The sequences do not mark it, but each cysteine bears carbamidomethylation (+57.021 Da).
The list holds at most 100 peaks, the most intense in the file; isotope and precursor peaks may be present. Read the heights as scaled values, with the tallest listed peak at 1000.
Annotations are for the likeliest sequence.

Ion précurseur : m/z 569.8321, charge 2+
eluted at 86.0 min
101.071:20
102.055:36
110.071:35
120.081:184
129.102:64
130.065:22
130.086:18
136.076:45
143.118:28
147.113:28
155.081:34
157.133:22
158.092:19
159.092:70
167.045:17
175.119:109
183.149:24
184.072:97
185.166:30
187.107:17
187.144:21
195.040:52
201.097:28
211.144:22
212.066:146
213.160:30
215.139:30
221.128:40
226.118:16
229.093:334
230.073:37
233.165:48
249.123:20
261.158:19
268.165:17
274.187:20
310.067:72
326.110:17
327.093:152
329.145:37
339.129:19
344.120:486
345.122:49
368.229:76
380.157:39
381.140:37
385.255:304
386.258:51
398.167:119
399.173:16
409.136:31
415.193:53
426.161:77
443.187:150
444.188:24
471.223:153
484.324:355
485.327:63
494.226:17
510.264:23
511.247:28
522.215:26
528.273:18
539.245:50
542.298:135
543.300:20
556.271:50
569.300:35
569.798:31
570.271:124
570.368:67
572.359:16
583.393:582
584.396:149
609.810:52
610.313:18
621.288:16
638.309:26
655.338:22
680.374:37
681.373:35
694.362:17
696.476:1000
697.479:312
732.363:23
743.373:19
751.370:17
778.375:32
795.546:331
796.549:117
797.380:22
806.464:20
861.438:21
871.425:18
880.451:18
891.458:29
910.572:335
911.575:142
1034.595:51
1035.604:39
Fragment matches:
m/z 158.092: y1-NH3+
m/z 175.119: y1+
m/z 183.149: internal PI-CO
m/z 185.166: internal VL-CO
m/z 201.097: a2+
m/z 211.144: internal PI
m/z 212.066: b2-NH3+
m/z 213.160: internal VL
m/z 229.093: b2+
m/z 326.110: b3-H2O+
m/z 327.093: b3-NH3+
m/z 329.145: internal NDV
m/z 344.120: b3+
m/z 345.122: b3+ iso1
m/z 368.229: y3-NH3+
m/z 385.255: y3+
m/z 386.258: y3+ iso1
m/z 415.193: a4+
m/z 426.161: b4-NH3+
m/z 443.187: b4+
m/z 444.188: b4+ iso1
m/z 484.324: y4+
m/z 485.327: y4+ iso1
m/z 528.273: a5+
m/z 539.245: b5-NH3+
m/z 556.271: b5+
m/z 583.393: y5+
m/z 584.396: y5+ iso1
m/z 638.309: b6-NH3+
m/z 655.338: b6+
m/z 696.476: y6+
m/z 697.479: y6+ iso1
m/z 795.546: y7+
m/z 796.549: y7+ iso1
m/z 910.572: y8+
m/z 911.575: y8+ iso1
Likeliest peptide: NNDVLVVPIR
Chance of being right: 99%
Elemental formula: C50H87N15O15
Calculated monoisotopic mass: 1137.6506 Da
Precursor mass error: -0.8 ppm
Intensity explained: 69%
Cleavages seen: 7 of 9
Neutral mass: 1137.650 Da

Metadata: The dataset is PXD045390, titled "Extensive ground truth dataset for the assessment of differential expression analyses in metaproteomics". Digestion was done with trypsin. The measurements used Orbitrap Exploris 480 as the mass spectrometer and HCD for fragmentation.